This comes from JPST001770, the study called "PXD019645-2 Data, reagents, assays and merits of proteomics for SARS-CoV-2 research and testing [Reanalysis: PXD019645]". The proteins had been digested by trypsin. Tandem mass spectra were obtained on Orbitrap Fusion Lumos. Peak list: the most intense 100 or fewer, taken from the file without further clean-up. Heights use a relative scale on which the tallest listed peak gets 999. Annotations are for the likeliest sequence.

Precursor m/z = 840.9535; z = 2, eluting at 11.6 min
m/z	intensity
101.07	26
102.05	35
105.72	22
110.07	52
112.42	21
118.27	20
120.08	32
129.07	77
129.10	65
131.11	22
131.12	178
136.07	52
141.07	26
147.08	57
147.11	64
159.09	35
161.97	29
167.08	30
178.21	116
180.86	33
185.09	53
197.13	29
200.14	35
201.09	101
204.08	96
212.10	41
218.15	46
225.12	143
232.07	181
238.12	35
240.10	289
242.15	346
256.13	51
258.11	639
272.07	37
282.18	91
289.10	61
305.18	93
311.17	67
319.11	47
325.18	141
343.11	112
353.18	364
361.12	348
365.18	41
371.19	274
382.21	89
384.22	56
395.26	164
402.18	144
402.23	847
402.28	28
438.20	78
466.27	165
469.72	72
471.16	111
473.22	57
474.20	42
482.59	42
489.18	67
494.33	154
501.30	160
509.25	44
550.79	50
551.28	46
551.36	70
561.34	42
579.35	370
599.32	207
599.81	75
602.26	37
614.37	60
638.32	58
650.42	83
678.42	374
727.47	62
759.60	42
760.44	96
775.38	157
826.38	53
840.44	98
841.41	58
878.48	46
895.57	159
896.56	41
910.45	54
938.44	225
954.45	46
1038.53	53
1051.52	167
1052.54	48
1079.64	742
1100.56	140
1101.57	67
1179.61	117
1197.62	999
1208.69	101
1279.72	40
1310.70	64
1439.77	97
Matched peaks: 147.11 y1, 218.15 y2, 305.18 y3, 402.23 y4, 501.30 y5, 727.47 y7, 895.57 y9, 1079.64 y11, 1208.69 y12, 1279.72 y13, 1439.77 y14, 242.15 b2, 402.18 b3, 473.22 b4, 602.26 b5, 954.45 b9, 129.10 y1-H2O, 200.14 y2-H2O, 384.22 y4-H2O, 225.12 b2-NH3, 238.12 SPA-H2O internal, 256.13 SPA internal, 282.18 PAL internal, 343.11 C(cam)AE-H2O internal, 353.18 PSPA internal, 361.12 C(cam)AE internal, 395.26 PALL internal, 466.27 PSPAL internal, 489.18 QC(cam)AE internal, 494.33 PALLV internal, 579.35 PSPALL internal, 101.07 Imm-Q, 102.05 Imm-E
Assignment: IQC(cam)AEPSPALLVPSAK, probability 0.99
Mods: carbamidomethylation on C3
Explained intensity: 43%